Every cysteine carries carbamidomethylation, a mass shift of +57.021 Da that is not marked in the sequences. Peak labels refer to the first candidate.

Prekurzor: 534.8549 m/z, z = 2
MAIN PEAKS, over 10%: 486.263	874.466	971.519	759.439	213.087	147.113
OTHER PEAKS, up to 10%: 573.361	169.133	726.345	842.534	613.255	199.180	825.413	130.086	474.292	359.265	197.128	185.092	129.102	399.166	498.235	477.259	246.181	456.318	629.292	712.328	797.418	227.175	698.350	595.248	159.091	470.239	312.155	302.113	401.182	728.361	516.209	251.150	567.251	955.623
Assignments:
- 147.11: y1
- 246.18: y2
- 359.27: y3
- 456.32: y4
- 842.53: y8
- 955.62: y9
- 227.18: b2
- 129.10: y1-H2O
- 130.09: y1-NH3
- 199.18: a2
Putative peptide: ILSSVLPLVK
Probability correct: 90%
Could also be: n/a
Elemental formula: C51H93N11O13
Calculated monoisotopic mass: 1067.6954 Da
Mass error: -0.2 ppm
Matched intensity: 14%
Backbone bonds with an ion: 6 of 9
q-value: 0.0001
Measured neutral mass: 1067.695 Da
Order taken from the database: S3-L6
Probable co-eluting peptide: VPDWVDLVK [z=2] - b2 197.13, b3 312.16, y4 474.29, b4 498.24, y5 573.36, b6 712.33, y6 759.44, b7 825.41, y7 874.47, y8 971.52

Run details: Source species: Scophthalmus maximus. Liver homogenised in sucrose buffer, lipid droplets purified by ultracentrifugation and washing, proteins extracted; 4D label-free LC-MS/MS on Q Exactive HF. Sample conditions: material: liver lipid droplets; time: 48 hours post-injection; treatment: PBS injection (control). Digestion protease: trypsin. Precursors were fragmented using HCD; instrument: Q Exactive HF.